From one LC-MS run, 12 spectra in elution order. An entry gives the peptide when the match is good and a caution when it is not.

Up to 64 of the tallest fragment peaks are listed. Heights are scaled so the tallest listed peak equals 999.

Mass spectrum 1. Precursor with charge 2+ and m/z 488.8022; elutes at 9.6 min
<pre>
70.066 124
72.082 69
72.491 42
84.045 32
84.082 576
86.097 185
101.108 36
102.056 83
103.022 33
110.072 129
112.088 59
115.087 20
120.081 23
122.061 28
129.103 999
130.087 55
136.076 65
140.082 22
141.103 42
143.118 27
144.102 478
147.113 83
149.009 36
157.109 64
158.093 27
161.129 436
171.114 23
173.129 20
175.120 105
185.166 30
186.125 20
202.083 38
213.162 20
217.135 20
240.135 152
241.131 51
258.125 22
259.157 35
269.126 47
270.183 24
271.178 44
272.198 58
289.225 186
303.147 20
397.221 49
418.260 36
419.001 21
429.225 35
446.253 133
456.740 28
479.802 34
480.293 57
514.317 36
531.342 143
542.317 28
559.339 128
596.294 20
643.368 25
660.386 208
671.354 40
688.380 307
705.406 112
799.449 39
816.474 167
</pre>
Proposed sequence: RFAAIEK[+14.0157]K [0.55]; or RFAAIEKK[+14.0157] [0.35]
Annotation under the best match: 147.113 -> y1, 289.225 -> y2, 446.253 -> b4, 559.339 -> b5, 688.380 -> b6, 129.103 -> y1-H2O, 130.087 -> y1-NH3, 272.198 -> y2-NH3, 429.225 -> b4-NH3, 671.354 -> b6-NH3, 418.260 -> a4, 531.342 -> a5, 660.386 -> a6, 479.802 -> prec-H2O^2, 480.293 -> prec-NH3^2, 84.045 -> E-H2O immonium, 84.082 -> K-NH3 immonium, 86.097 -> L/I immonium, 101.108 -> K immonium, 102.056 -> E immonium, 112.088 -> R-NH3 immonium, 120.081 -> F immonium

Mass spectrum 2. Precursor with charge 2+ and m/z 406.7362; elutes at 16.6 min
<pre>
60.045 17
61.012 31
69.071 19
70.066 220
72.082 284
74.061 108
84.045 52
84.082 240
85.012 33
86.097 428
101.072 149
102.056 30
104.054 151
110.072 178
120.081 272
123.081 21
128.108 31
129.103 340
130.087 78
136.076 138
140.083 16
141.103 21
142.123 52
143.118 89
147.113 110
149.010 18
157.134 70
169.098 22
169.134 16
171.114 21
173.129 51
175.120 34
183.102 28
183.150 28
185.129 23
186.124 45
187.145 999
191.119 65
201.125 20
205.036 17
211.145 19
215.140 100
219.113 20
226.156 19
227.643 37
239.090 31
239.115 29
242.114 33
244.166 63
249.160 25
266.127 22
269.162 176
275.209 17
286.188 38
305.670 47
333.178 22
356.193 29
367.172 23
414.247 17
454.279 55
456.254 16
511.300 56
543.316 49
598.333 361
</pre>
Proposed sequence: TISGPAPR[+14.0157] [0.70]
Annotation: 286.188 -> y2, 454.279 -> y4, 227.643 -> y4^2, 511.300 -> y5, 598.333 -> y6, 215.140 -> b2, 269.162 -> y2-NH3, 74.061 -> a1, 187.145 -> a2, 141.103 -> int. PA-CO, 169.098 -> int. PA, 173.129 -> int. IS-CO, 201.125 -> int. IS, 242.114 -> int. SGP, 60.045 -> S immonium, 70.066 -> P immonium, 86.097 -> L/I immonium

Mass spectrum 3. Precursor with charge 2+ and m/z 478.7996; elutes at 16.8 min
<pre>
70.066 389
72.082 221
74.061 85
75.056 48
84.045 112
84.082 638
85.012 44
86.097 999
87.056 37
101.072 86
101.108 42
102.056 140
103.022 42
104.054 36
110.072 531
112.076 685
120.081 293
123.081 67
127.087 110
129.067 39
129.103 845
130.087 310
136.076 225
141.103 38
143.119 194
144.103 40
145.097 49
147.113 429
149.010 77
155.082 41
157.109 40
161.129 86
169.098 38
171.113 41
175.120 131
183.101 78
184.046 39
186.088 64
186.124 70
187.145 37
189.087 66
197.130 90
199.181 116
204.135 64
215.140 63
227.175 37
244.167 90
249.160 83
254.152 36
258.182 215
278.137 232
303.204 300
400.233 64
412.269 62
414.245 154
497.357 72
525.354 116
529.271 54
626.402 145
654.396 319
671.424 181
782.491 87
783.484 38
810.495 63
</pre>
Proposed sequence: RLAALEK[+27.9949]K [0.90]
Modified residues: formylation on K7; Elemental formula: C42H77N13O12
Annotation: 147.113 -> y1, 303.204 -> y2, 412.269 -> b4, 525.354 -> b5, 654.396 -> b6, 810.495 -> b7, 129.103 -> y1-H2O, 130.087 -> y1-NH3, 497.357 -> a5, 626.402 -> a6, 782.491 -> a7, 84.045 -> E-H2O immonium, 84.082 -> K-NH3 immonium, 86.097 -> L/I immonium, 101.108 -> K immonium, 102.056 -> E immonium

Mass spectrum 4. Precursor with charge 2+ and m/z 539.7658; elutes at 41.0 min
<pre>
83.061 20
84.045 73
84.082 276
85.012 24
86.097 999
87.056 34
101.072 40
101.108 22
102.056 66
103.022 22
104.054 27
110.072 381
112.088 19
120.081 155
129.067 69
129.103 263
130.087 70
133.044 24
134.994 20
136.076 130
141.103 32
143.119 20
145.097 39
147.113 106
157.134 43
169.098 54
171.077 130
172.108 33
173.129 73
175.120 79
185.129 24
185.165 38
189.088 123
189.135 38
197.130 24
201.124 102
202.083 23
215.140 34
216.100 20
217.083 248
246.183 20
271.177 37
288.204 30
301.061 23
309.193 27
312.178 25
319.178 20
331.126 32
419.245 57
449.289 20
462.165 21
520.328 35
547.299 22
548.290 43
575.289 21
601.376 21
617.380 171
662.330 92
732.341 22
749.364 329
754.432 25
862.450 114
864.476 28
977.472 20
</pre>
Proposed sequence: TDISNEMVR[+14.0157] [0.90]
Modified residues: methylation on R9; Elemental formula: C43H75N13O17S; Source protein: Flagellar motor rotation protein MotB (motB, Q1PWX8); Organism: Kuenenia stuttgartiensis
Annotation: 189.135 -> y1, 288.204 -> y2, 419.245 -> y3, 548.290 -> y4, 662.330 -> y5, 749.364 -> y6, 862.450 -> y7, 977.472 -> y8, 217.083 -> b2, 172.108 -> y1-NH3, 271.177 -> y2-NH3, 732.341 -> y6-NH3, 189.088 -> a2, 173.129 -> int. IS-CO, 201.124 -> int. IS, 202.083 -> int. SN, 331.126 -> int. SNE, 462.165 -> int. SNEM, 84.045 -> E-H2O immonium, 86.097 -> L/I immonium, 87.056 -> N immonium, 102.056 -> E immonium, 104.054 -> M immonium

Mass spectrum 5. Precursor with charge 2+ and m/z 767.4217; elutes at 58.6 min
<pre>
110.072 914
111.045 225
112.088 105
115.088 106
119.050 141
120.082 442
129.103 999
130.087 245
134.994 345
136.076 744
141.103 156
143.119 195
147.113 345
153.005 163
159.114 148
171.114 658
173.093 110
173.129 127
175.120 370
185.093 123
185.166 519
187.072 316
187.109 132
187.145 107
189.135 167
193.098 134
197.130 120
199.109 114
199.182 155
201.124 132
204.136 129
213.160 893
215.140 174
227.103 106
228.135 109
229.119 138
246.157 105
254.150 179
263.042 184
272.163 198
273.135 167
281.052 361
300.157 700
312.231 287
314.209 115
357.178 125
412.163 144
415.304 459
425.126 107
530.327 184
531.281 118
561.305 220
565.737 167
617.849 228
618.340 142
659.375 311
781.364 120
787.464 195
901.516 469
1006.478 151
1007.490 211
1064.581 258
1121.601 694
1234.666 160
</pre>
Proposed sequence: LGELGYNKEDIIR[+14.0157] [0.75]; or LGELGYNKED[+14.0157]IIR [0.05]
Annotation under the best match: 189.135 -> y1, 415.304 -> y3, 530.327 -> y4, 659.375 -> y5, 787.464 -> y6, 901.516 -> y7, 1064.581 -> y8, 1121.601 -> y9, 561.305 -> y9^2, 617.849 -> y10^2, 171.114 -> b2, 300.157 -> b3, 143.119 -> a2, 272.163 -> a3, 357.178 -> int. GELG, 136.076 -> Y immonium

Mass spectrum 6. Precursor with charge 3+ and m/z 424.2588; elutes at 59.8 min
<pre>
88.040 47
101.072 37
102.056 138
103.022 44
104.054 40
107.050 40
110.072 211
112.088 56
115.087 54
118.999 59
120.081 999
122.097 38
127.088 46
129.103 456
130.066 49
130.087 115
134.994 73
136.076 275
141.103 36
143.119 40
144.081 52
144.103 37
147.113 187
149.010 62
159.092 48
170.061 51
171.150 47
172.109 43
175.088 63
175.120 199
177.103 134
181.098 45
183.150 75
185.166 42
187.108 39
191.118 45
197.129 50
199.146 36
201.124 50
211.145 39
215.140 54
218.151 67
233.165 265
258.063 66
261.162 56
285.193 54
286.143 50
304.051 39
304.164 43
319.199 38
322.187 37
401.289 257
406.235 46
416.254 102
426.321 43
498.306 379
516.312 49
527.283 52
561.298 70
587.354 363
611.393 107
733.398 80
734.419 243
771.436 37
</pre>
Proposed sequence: RLIDILEPTAK via the M+2 peak [0.90]
Modified residues: none; Elemental formula: C57H101N15O17; Source protein: Small ribosomal subunit protein uS10 (rpsJ, Q1Q139); Organism: Kuenenia stuttgartiensis
Annotation: 147.113 -> y1, 218.151 -> y2, 319.199 -> y3, 416.254 -> y4, 498.306 -> b4, 611.393 -> b5, 129.103 -> y1-H2O, 130.087 -> y1-NH3, 201.124 -> y2-NH3, 527.283 -> y5-H2O, 127.088 -> b2-NH3^2, 88.040 -> D immonium, 102.056 -> E immonium, 112.088 -> R-NH3 immonium

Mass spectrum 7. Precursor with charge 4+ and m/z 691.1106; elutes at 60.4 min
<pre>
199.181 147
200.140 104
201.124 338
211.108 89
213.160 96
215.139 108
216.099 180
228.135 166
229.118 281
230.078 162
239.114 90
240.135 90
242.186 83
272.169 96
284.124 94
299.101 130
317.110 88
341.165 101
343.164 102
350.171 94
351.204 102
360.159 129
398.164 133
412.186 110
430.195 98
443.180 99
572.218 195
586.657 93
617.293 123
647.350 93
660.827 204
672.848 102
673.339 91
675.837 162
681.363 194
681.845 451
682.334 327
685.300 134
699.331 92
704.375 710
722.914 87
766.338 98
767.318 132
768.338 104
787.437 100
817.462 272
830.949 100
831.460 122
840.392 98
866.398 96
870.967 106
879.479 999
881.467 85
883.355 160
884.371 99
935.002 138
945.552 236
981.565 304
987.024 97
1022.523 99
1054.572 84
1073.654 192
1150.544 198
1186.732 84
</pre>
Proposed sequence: INDSVTSASQPSEEEIKKLPQQGFK via the M+1 peak [0.99]
Modified residues: none; Elemental formula: C119H194N32O43; Source protein: DSP-PTPase phosphatase fused to NAD+ Kinase domain-containing protein (KsCSTR_01350, Q1PV06); Organism: Kuenenia stuttgartiensis
Annotation: 351.204 -> y3, 240.135 -> y4^2, 704.375 -> y6, 817.462 -> y7, 945.552 -> y8, 1073.654 -> y9, 1186.732 -> y10, 722.914 -> y12^2, 787.437 -> y13^2, 830.949 -> y14^2, 879.479 -> y15^2, 586.657 -> y15^3, 987.024 -> y17^2, 228.135 -> b2, 343.164 -> b3, 430.195 -> b4, 870.967 -> y15-NH3^2, 935.002 -> y16-NH3^2, 211.108 -> b2-NH3, 412.186 -> b4-H2O, 699.331 -> b7-H2O, 200.140 -> a2, 201.124 -> int. VT, 216.099 -> int. SQ, 230.078 -> int. ND, 242.186 -> int. IK, 299.101 -> int. NDS-H2O, 317.110 -> int. NDS, 443.180 -> int. PSEE, 572.218 -> int. PSEEE

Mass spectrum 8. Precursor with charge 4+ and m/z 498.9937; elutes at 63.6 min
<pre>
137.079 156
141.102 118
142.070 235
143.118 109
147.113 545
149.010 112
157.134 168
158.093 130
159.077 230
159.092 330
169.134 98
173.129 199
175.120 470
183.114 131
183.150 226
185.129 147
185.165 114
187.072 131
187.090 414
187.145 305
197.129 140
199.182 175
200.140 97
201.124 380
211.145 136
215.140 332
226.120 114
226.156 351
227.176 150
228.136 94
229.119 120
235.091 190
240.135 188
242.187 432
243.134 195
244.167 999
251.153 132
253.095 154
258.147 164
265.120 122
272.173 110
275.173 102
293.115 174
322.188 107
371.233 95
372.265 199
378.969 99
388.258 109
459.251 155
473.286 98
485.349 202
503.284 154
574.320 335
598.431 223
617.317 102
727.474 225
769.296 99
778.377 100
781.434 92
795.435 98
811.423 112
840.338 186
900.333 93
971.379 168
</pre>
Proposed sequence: MMEC[+57.0215]HDLNAYEILKPK via the M+1 peak [0.90]
Modified residues: carbamidomethylation on C4; Elemental formula: C86H138N22O26S3; Source protein: Large ribosomal subunit protein uL4 (rplD, Q1Q137); Organism: Kuenenia stuttgartiensis
Annotation: 147.113 -> y1, 244.167 -> y2, 372.265 -> y3, 485.349 -> y4, 598.431 -> y5, 727.474 -> y6, 226.156 -> y2-H2O, 235.091 -> a2

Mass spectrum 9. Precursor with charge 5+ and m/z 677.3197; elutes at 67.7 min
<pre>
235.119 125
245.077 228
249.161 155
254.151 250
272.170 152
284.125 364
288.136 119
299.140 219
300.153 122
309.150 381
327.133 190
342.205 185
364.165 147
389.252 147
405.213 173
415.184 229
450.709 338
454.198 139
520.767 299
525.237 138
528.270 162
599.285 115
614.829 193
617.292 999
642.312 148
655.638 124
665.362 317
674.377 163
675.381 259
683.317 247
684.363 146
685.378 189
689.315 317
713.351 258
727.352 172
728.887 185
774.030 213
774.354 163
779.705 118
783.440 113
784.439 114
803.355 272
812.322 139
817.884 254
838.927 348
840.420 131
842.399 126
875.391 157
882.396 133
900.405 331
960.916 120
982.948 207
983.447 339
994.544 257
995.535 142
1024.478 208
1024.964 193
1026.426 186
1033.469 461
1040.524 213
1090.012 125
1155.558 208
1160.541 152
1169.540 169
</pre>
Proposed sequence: AVEDLNAEGFGTLTSQDHQDVDGCSKFENKK [0.99]
Modified residues: none; Elemental formula: C142H220N40O54S; Source protein: Nitrite oxidoreductase subunit C (nrxC, Q1PZD4); Organism: Kuenenia stuttgartiensis
Annotation: 389.252 -> y3, 665.362 -> y5, 1040.524 -> y9, 520.767 -> y9^2, 1155.558 -> y10, 817.884 -> y14^2, 875.391 -> y15^2, 982.948 -> y17^2, 655.638 -> y17^3, 1033.469 -> y18^2, 689.315 -> y18^3, 1090.012 -> y19^2, 779.705 -> y21^3, 300.153 -> b3, 415.184 -> b4, 528.270 -> b5, 642.312 -> b6, 713.351 -> b7, 842.399 -> b8, 1024.478 -> y18-H2O^2, 1024.964 -> y18-NH3^2, 1160.541 -> y21-NH3^2, 882.396 -> b9-NH3, 405.213 -> int. KFE, 983.447 -> y17^2 iso1

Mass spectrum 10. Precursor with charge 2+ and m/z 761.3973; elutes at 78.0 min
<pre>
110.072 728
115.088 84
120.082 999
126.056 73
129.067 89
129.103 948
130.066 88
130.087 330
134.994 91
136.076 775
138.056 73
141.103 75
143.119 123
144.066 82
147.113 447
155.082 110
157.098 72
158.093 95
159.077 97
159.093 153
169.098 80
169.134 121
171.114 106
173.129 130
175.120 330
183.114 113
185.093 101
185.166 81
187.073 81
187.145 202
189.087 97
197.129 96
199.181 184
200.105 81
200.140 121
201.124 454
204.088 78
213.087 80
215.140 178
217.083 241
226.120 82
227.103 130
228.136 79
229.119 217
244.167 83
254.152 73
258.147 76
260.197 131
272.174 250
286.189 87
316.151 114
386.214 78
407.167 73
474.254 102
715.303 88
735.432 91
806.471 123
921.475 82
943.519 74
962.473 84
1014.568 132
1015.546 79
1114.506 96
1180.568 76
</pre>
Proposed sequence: TDVFDHAASLGFIK via the M+1 peak [0.99]
Modified residues: none; Elemental formula: C70H105N17O21; Source protein: Argininosuccinate synthase (argG, Q1Q1A9); Organism: Kuenenia stuttgartiensis
Annotation: 147.113 -> y1, 260.197 -> y2, 735.432 -> y7, 806.471 -> y8, 943.519 -> y9, 217.083 -> b2, 316.151 -> b3, 715.303 -> b6, 1114.506 -> b11, 129.103 -> y1-H2O, 130.087 -> y1-NH3, 189.087 -> a2, 110.072 -> H immonium, 120.082 -> F immonium

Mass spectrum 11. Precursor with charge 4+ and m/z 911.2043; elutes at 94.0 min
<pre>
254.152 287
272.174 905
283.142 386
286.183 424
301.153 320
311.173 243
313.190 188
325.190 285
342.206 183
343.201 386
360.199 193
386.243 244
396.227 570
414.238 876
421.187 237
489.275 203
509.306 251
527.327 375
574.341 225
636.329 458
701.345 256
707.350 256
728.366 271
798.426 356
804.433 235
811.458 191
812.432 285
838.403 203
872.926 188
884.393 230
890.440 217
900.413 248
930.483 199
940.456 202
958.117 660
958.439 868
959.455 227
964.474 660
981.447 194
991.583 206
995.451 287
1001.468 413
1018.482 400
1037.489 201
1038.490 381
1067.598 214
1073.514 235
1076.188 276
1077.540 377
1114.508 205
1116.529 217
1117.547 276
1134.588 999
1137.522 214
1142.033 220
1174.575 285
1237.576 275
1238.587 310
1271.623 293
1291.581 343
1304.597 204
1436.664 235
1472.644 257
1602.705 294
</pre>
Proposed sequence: AGITAIIQPGGSNRDDESIAASDEHGIC[+57.0215]MVLTGQR via the M+2 peak [0.85]
Modified residues: carbamidomethylation on C28; Elemental formula: C149H247N47O55S2; Source protein: Bifunctional purine biosynthesis protein PurH (purH, Q1Q2A3); Organism: Kuenenia stuttgartiensis
Annotation: 360.199 -> y3, 574.341 -> y5, 804.433 -> y7, 964.474 -> y8, 1077.540 -> y9, 1134.588 -> y10, 1271.623 -> y11, 636.329 -> y11^2, 1602.705 -> y14, 872.926 -> y16^2, 1037.489 -> y19^2, 1436.664 -> y27^2, 958.117 -> y27^3, 1038.490 -> y29^3, 1076.188 -> y30^3, 343.201 -> b4, 414.238 -> b5, 527.327 -> b6, 1117.547 -> y10-NH3, 325.190 -> b4-H2O, 396.227 -> b5-H2O, 509.306 -> b6-H2O, 386.243 -> a5, 283.142 -> int. QPG

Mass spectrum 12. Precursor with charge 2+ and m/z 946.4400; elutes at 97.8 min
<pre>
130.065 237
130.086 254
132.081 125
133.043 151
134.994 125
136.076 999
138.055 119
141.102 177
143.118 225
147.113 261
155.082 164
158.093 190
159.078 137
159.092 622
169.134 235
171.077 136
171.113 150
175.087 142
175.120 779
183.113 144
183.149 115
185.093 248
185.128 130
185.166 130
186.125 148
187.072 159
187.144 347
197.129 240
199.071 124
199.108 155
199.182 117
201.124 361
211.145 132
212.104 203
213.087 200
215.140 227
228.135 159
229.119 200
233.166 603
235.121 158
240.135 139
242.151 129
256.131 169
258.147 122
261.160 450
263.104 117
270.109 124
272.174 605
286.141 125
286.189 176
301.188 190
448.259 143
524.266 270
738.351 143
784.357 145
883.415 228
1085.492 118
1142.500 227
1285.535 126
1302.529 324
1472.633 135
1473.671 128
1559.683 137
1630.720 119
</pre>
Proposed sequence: IFASGIC[+57.0215]GSDVMEWYR via the M+1 peak [0.99]
Modified residues: carbamidomethylation on C7; Elemental formula: C84H123N21O25S2; Source protein: Putative sorbitol dehydrogenase (gutB, Q1Q2R9); Organism: Kuenenia stuttgartiensis
Annotation: 175.120 -> y1, 524.266 -> y3, 784.357 -> y5, 883.415 -> y6, 1085.492 -> y8, 1142.500 -> y9, 1302.529 -> y10, 1472.633 -> y12, 1559.683 -> y13, 1630.720 -> y14, 261.160 -> b2, 158.093 -> y1-NH3, 233.166 -> a2, 240.135 -> int. SGI-H2O, 258.147 -> int. SGI, 133.043 -> C(cam) immonium, 136.076 -> Y immonium, 159.092 -> W immonium

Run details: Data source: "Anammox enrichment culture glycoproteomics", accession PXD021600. Species listed for the study: Candidatus Kuenenia stuttgartensis and Candidatus Brocadia sapporoensis. Bead-beating lysis, TCA precipitation, reduction/alkylation, trypsin digestion, HLB desalting, optional ZIC glycopeptide enrichment or in-gel digestion; nanoLC C18 on Q Exactive Plus, DDA top10 (MS2 17K or 140K resolution). Experimental condition: material: enrichment culture biomass. Protease: trypsin. Fragmentation | HCD.